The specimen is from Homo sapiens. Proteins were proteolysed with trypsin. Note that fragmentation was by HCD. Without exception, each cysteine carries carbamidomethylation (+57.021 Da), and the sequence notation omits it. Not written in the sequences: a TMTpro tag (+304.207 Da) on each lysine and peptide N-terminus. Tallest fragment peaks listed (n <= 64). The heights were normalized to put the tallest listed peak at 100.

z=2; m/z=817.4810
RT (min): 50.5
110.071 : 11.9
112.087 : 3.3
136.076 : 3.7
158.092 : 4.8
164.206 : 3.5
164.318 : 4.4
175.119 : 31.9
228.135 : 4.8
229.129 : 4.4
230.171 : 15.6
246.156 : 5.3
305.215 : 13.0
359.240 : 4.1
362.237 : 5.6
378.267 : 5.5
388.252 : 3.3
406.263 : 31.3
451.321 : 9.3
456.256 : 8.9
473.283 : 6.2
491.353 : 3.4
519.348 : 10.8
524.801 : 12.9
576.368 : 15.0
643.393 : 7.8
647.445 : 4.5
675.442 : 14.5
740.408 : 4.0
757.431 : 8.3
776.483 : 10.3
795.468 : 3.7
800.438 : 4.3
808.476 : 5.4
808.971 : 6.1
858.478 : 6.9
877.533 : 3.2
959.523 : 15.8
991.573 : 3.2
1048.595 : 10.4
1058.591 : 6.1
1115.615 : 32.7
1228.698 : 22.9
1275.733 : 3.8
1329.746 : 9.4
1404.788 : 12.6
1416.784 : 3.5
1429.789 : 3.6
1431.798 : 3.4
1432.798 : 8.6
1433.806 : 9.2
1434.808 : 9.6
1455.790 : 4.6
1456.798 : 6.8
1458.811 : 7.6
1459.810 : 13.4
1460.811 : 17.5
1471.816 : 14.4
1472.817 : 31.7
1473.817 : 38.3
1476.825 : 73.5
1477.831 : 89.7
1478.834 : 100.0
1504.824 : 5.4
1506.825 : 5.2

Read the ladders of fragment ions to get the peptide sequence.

Precursor (2+) at m/z 817.4810: neutral mass 1632.947 Da.

y series, read from the C-terminus, beginning at water plus a proton (19.018):
y1 175.119: +156.101 = R
y2 246.156: +71.037 = A
y3 359.240: +113.084 = L/I
y4 473.283: +114.043 = N
y6 643.393: +170.110 = a gap, perhaps A + V, or G + L/I
y7 757.431: +114.038 = N
y8 858.478: +101.047 = T
y9 959.523: +101.045 = T
y10 1058.591: +99.068 = V
y11 1115.615: +57.024 = G
y12 1228.698: +113.083 = L/I
From the final y ion to the full peptide (MH+): 405.26 = T with the terminal +304.21

b ladder as read from the N-terminus, with a proton (1.007) as the base:
b1 406.263: +405.256 = T with the terminal +304.21
b2 519.348: +113.085 = L/I
b3 576.368: +57.020 = G
b4 675.442: +99.074 = V
b5 776.483: +101.041 = T
b6 877.533: +101.050 = T
b7 991.573: +114.040 = N
b8 1048.595: +57.022 = G
b10 1275.733: +227.138 = a gap, perhaps A + R, or L/I + N, or Q + V
Beyond the last b ion, up to the whole peptide (MH+, less water): 340.21 = residues not identified by this step

b 1048.595 plus y 473.283 differs from the neutral mass plus two protons by 113.08 = L/I

The peptide TIGVTTNGINLAR is the match, with a theoretical mass of 1632.948 Da. The masses do not tell L from I, so that choice is not read from the ladders.

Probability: 0.99
What each peak is: Imm-R-NH3 = 112.087, y1-NH3+ = 158.092, y1+ = 175.119, y2-NH3+ = 229.129, y2+ = 246.156, whole tag = 305.215, y3+ = 359.240, a1+ = 378.267, b1+ = 406.263, y4-NH3+ = 456.256, y4+ = 473.283, a2+ = 491.353, b2+ = 519.348, b3+ = 576.368, y6+ = 643.393, a4+ = 647.445, b4+ = 675.442, y7-NH3+ = 740.408, y7+ = 757.431, b5+ = 776.483, p-H2O++ = 808.476, p-NH3++ = 808.971, y8+ = 858.478, b6+ = 877.533, y9+ = 959.523, b7+ = 991.573, b8+ = 1048.595, y10+ = 1058.591, y11+ = 1115.615, y12+ = 1228.698, b10+ = 1275.733